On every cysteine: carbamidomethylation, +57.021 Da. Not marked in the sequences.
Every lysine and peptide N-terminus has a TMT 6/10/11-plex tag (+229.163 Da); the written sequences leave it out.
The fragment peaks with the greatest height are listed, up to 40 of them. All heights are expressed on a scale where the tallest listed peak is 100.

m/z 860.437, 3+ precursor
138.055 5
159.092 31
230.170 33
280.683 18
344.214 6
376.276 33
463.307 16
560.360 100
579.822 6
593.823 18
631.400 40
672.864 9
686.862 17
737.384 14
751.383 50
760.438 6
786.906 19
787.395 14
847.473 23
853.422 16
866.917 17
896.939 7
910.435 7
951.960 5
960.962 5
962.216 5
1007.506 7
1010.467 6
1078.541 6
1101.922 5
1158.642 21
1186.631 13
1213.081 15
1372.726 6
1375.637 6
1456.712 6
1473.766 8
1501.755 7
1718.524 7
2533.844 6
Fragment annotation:
immonium W: 159.092
tag ion: 230.170
y3++: 280.683
y1: 376.276
y2: 463.307
y3: 560.360
b11++: 593.823
y4: 631.400
b12++: 686.862
b13++: 751.383
y5: 760.438
b14++: 786.906
y6: 847.473
b15++: 866.917
b16++: 910.435
y7: 1007.506
b18++: 1010.467
y8: 1078.541
a11: 1158.642
b11: 1186.631
b12: 1372.726
y10-H2O: 1375.637
a13: 1473.766
b13: 1501.755
Candidate: AGVRPSSSGSAWEACSEAPSK, probability 99%
PTMs: only the fixed ones; Formula: C103[13C]8H177N29[15N]2O37S; Calculated monoisotopic mass: 2578.2851 Da; Matched intensity: 80%; Bond coverage: 10 of 20; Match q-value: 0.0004; Protein's organism: Homo sapiens; Order taken from the database: A1-A11

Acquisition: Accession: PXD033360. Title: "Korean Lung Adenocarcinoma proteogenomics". Taxonomy: Homo sapiens. The sample: material: lung tissue; clinical group: never-smoker lung adenocarcinoma without EGFR or ALK alteration; extract: tryptic peptides, high-pH reversed-phase fraction, global proteome; fraction: 13. Digestion protease: trypsin. Fragmentation: HCD; instrument: Q Exactive.